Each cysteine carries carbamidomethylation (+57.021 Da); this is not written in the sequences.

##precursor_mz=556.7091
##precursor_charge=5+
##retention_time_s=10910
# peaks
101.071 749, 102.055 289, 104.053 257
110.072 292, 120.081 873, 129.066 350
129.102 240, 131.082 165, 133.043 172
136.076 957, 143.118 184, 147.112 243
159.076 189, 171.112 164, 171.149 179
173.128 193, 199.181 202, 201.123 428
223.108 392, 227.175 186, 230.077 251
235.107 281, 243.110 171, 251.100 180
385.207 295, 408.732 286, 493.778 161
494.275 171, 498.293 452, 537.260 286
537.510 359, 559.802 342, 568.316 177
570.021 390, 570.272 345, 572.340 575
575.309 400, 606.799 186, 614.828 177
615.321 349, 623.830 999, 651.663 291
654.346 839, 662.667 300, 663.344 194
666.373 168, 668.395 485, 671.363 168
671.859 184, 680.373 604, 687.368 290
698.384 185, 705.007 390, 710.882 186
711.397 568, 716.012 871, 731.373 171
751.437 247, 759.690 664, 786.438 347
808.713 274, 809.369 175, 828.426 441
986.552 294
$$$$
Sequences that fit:
1. QNPKDIHTLAQLISAYSLVDPEKAK - 90%
PTMs: none
Matched intensity: 50%
Bond coverage: 11 of 24
Protein match: Signal recognition particle subunit SRP72 (SRP72, O76094)
Species: Homo sapiens
Precursor neutral mass: 2778.509 Da
Residues whose order the peaks leave open: Q1-N2, P3-A10, S14-A15, S17-L18, P21-A24
Ion assignments: 101.071 -> a1 | 102.055 -> Imm-E | 110.072 -> Imm-H | 129.102 -> y1-H2O | 131.082 -> internal-SA-CO | 136.076 -> Imm-Y | 147.112 -> y1 | 159.076 -> internal-SA | 199.181 -> internal-LI-CO | 201.123 -> y2-NH3 | 227.175 -> internal-LI | 235.107 -> internal-AY | 243.110 -> b2 | 385.207 -> y7-NH3++ | 493.778 -> y9++ | 494.275 -> internal-KDIH | 559.802 -> b10++ | 572.340 -> y5 | 575.309 -> y10++ | 614.828 -> b11-H2O++ | 615.321 -> b11-NH3++ | 623.830 -> b11++ | 654.346 -> y12++ | 671.363 -> b12-H2O++ | 671.859 -> b12-NH3++ | 680.373 -> b12++ | 687.368 -> y6 | 698.384 -> b19+++ | 710.882 -> y13++ | 786.438 -> y7 | 986.552 -> y9

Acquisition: The origin of the sample is Homo sapiens. Experimental condition: material: prostate tissue (FFPE radical prostatectomy); extract: whole cell protein extract, SAX fractionated; method: Super-SILAC spike-in reference, Q Exactive. Proteolysis was carried out with trypsin. MS/MS fragmentation: HCD.